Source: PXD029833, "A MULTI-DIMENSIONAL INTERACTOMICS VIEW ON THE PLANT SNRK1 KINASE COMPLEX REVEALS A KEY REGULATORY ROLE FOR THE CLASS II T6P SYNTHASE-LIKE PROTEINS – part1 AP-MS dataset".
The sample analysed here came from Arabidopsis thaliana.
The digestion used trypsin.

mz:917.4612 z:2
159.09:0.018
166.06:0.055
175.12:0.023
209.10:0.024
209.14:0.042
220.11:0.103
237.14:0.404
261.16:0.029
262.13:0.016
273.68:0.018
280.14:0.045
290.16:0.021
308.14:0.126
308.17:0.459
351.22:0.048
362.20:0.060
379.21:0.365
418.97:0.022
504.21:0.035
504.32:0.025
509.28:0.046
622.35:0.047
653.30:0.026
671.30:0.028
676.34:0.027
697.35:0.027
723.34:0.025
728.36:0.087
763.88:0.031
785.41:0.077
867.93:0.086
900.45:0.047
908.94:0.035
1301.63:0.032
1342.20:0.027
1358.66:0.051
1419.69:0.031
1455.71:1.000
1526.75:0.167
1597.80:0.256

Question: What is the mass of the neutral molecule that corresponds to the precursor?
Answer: 1832.908 Da, i.e. (m/z − 1.00728) × 2.

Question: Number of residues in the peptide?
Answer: Number of residues: 19.

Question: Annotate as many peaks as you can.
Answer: {"y3 +GGK": 261.16, "y4 +T": 362.20, "y5 +F": 509.28, "y6 +L": 622.35, "y7 +Y": 785.41, "y8 +D": 900.45, "y13": 1301.63, "y14 +G": 1358.66, "y15 +P": 1455.71, "y15 2+": 728.36, "y16 +A": 1526.75, "y16 2+": 763.88, "y17 +A": 1597.80, "y18 2+ +H": 867.93, "b2 +VH": 237.14, "b3 +A": 308.17, "b4 +A": 379.21, "b3-H2O": 290.16, "a2": 209.14, "a4": 351.22, "prec-NH3 2+": 908.94, "int(HA)": 209.10, "int(HAA)": 280.14}

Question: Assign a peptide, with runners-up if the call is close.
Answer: VHAAPGGGSSLDYLFTGGK
Posterior probability: 99%

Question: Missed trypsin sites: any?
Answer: No missed cleavages.